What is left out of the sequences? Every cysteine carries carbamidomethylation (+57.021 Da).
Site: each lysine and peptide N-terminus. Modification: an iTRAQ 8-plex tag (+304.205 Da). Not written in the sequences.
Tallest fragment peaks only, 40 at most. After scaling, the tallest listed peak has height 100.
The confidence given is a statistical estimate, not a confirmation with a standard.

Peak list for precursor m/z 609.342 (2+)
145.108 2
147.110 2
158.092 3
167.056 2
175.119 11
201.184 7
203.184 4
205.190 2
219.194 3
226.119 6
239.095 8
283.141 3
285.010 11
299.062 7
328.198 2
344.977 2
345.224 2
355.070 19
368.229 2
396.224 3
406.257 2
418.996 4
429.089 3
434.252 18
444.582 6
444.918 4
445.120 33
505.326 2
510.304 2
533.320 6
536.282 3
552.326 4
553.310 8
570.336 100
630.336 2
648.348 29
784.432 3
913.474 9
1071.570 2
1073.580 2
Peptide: EVDPQGLR, probability 0.99
Mods: only the fixed ones | Chemical formula: C45[13C]7H88N15[15N]O17 | Explained intensity: 58% | Cleavages seen: 5 of 7 | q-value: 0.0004 | Precursor neutral mass: 1216.669 Da
Identified fragments:
ion	m/z
y(1)	175.119
y(3)	345.224
y(5)	570.336
y(7)	784.432
b(1)	434.252
b(2)	533.320
b(3)	648.348
y(1)-NH3	158.092
y(3)-NH3	328.198
y(5)-NH3	553.310
b(3)-H2O	630.336
a(1)	406.257
a(2)	505.326
internal PQ	226.119
internal PQG	283.141
internal PQGL	396.224

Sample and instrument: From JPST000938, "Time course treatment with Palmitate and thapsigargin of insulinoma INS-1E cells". Species of origin: Rattus rattus. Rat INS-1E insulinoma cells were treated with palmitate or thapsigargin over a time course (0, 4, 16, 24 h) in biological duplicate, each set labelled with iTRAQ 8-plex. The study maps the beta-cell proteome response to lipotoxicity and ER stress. The sample: material: INS-1E insulinoma cells; strain: INS-1E. The protein sample was treated with trypsin for digestion. The peptide ions were fragmented by HCD; the mass spectrometer was LTQ Orbitrap Velos.